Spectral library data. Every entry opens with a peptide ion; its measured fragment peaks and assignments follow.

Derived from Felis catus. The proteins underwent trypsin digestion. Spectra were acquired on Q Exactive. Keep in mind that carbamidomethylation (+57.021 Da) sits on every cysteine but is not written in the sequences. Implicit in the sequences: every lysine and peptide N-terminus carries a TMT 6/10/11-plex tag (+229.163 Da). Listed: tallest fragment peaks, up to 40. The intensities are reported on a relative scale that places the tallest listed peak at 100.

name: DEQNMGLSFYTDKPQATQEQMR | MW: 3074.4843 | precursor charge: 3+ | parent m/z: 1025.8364
#mass/charge	relative abundance	Ion
120.0814	13	immonium F
121.0289	6
136.0762	17	immonium Y
138.0551	66
168.0659	21
175.1194	25	y1
204.0867	20
229.1674	6
230.1705	83	cleaved tag
248.1807	5
274.0923	7
345.1983	30	b1
376.2762	6
434.2196	12	y3
446.2447	6	a2
474.2379	26	b2
563.2580	7	y4
602.2951	19	b3
716.3398	23	b4
723.3902	100	y10^2
847.3737	16	b5
863.3967	13	y7
892.0348	22
904.4092	23	b6
989.4821	5	a7
994.4918	22	b13^2
1017.4766	13	b7
1019.8418	22	precursor-H2O^3
1020.4863	13
1088.5144	53	y9
1104.5088	7	b8
1156.6440	13
1233.5609	5	b9-H2O
1251.5802	7	b9
1288.6354	6
1445.7565	6	y10
1459.6559	15
1460.1816	9
1461.1823	15
1630.6935	19	b12
//
Assignment confidence: near certain, 99%

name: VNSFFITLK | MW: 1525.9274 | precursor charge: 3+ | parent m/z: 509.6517
#mass/charge	relative abundance	Ion
103.0547	7
110.0717	6
120.0812	100	immonium F
133.0860	16
136.0758	17
175.1191	4
183.1492	3
184.0972	3
187.1441	10
230.1703	33	cleaved tag
301.2072	6
301.2432	7	a1
329.2386	17	b1
376.2760	56	y1
400.2776	13
443.2796	14	b2
456.3374	6
489.3603	30	y2
494.6165	3
502.3170	8	a3
512.3018	3	b3-H2O
530.3139	26	b3
555.4061	7
560.3948	3
586.4160	15
590.4105	31	y3
644.3946	19
649.3889	13	a4
650.3826	3
659.3690	3	b4-H2O
677.3844	33	b4
678.3783	4
684.8753	9
703.4858	8	y4
715.4644	3
743.4672	12
752.4413	7
796.4494	7
824.4512	23	b5
937.5325	3	b6
//
Assignment confidence: near certain, 99%